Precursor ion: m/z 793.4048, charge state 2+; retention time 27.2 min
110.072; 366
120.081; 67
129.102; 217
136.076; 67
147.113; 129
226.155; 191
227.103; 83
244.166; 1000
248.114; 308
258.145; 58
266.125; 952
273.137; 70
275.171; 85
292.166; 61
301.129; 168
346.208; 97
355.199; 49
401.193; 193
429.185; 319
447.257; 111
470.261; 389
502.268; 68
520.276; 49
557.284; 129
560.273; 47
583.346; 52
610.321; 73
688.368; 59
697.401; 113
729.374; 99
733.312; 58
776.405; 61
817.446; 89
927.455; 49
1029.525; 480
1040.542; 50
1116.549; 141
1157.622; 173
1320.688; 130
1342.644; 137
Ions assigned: 147.113 (y1) | 244.166 (y2) | 470.261 (y4) | 583.346 (y5) | 817.446 (y7) | 1029.525 (y9) | 1157.622 (y10) | 1320.688 (y11) | 729.374 (y12(2+)) | 266.125 (b3) | 429.185 (b4) | 557.284 (b5) | 1116.549 (b10) | 1342.644 (b12) | 129.102 (y1-H2O) | 226.155 (y2-H2O) | 355.199 (y3-H2O) | 248.114 (b3-H2O) | 401.193 (a4) | 227.103 (int PE) | 273.137 (int HY-CO) | 292.166 (int YK) | 301.129 (int HY) | 560.273 (int PDFSL) | 110.072 (imm(H)) | 120.081 (imm(F)) | 136.076 (imm(Y))
Candidate peptides:
#1 GAHYKPDFSLPEPK	almost certain, 99%
Modified residues: none; Chemical formula: C74H108N18O21; Theoretical neutral mass: 1584.7936 Da; Precursor mass error: +0.9 ppm; Explained intensity: 87%; Bond coverage: 9 of 13; From protein: succinate dehydrogenase (sdhA, Q1D6J1); Location: 559-572; Protein's organism: Myxococcus xanthus; Observed mass: 1584.795 Da

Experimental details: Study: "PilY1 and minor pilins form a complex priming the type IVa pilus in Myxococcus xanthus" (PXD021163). Species: Myxococcus xanthus DK 1622. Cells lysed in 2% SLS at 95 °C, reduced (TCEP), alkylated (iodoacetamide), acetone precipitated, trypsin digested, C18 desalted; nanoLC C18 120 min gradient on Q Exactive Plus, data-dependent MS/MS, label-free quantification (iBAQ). The sample: strain: DK1622 derivative. Proteins were digested with trypsin.